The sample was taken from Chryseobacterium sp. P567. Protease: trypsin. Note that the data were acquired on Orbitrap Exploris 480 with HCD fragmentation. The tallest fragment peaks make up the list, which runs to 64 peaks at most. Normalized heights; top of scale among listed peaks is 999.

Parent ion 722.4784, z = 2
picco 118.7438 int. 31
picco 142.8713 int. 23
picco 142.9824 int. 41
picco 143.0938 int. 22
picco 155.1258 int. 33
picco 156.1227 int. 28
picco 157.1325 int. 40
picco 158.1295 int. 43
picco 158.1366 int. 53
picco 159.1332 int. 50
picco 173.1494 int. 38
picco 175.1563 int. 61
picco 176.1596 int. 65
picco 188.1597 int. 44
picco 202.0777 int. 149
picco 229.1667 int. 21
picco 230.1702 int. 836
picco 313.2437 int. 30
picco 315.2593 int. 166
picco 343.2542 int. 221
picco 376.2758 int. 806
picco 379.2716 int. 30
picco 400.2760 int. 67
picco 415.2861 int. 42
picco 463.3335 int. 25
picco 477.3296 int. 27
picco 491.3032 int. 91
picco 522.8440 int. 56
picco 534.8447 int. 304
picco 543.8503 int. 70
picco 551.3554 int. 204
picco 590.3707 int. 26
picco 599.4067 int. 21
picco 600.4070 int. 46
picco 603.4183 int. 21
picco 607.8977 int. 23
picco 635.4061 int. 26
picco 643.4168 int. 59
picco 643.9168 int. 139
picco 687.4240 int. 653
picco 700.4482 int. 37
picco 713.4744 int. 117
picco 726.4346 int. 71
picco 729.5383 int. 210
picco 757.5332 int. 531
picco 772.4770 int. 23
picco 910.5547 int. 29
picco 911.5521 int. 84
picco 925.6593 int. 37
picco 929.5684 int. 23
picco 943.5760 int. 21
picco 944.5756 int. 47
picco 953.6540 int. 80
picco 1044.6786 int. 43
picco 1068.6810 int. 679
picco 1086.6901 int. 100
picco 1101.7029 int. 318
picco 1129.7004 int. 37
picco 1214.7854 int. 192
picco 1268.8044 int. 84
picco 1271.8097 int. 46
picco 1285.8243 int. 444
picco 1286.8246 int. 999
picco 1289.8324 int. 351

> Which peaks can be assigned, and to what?
| m/z | ion |
|---|---|
| 230.1702 | tag ion |
| 376.2758 | y1 |
| 1068.6810 | b6 |
| 687.4240 | y4 |
| 757.5332 | b3 |
| 1101.7029 | y6 |
| 534.8447 | b6++ |
| 343.2542 | b1 |
| 729.5383 | a3 |
| 551.3554 | y6++ |
| 315.2593 | a1 |
| 713.4744 | precursor-H2O++ |
| 491.3032 | y2 |
| 953.6540 | b5 |
| 400.2760 | b2 |
| 522.8440 | y5++ |
| 1044.6786 | y5 |
| 415.2861 | internal-GK[TMT6plex] |
| 925.6593 | a5 |
| 477.3296 | b5++ |
| 590.3707 | y3 |

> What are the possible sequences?
1. [TMT6plex]-IGK[TMT6plex]PVDK[TMT6plex], almost certain, 99%

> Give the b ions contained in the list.
b1, b2, b3, b5 and b6.